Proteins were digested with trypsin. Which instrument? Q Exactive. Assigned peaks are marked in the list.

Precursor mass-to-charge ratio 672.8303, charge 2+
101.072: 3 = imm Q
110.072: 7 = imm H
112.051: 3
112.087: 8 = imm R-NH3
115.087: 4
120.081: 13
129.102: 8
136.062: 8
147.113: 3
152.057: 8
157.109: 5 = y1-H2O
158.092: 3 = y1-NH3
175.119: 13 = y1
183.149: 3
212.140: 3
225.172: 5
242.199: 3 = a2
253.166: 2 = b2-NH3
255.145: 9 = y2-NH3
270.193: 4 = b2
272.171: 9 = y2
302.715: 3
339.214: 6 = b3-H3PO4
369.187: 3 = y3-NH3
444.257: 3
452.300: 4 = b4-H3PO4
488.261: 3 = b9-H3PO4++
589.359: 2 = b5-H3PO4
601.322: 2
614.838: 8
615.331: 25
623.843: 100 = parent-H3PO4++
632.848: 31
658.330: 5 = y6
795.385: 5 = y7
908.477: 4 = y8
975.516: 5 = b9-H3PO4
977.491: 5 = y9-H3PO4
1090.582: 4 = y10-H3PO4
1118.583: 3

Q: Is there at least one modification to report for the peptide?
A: Yes, it bears phosphorylation on S3.

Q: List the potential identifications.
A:
#1 RIS(+79.97)IHGSQNPR (0.99)